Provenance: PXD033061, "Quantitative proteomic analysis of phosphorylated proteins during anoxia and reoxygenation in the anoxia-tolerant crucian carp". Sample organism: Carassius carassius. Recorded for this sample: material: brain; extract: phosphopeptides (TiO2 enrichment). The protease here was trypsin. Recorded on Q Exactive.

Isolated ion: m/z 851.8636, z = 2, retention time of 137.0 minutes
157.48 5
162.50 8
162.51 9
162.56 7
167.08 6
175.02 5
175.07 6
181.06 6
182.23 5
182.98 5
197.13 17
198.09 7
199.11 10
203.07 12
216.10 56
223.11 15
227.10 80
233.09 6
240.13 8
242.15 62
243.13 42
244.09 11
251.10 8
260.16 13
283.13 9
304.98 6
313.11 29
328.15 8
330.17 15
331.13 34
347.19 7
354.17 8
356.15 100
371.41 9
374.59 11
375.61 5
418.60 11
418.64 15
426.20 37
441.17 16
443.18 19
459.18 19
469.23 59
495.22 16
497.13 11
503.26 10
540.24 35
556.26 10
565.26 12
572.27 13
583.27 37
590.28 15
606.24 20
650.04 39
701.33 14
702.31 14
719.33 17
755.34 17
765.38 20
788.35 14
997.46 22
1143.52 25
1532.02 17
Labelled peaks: 260.16 (y2), 347.19 (y3), 590.28 (y6), 251.10 (b2), 606.24 (b5), 719.33 (b6), 242.15 (y2-H2O), 243.13 (y2-NH3), 330.17 (y3-NH3), 572.27 (y6-H2O), 233.09 (b2-H2O), 459.18 (b4-H2O), 223.11 (a2)
Proposed sequence: YSPEELNS(ph)LGADSQL
How sure: confident, 99%
Competing matches: none close
PTMs: phosphorylation on S8
Monoisotopic mass: 1701.7135 Da
Error: -0.5 ppm
Matched intensity: 21%
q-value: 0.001
Protein: Solute carrier family 2, facilitated glucose transporter member 1-like (LOC113102279, A0A6P6PML4)
Position in protein: 476-490
Measured neutral mass: 1701.713 Da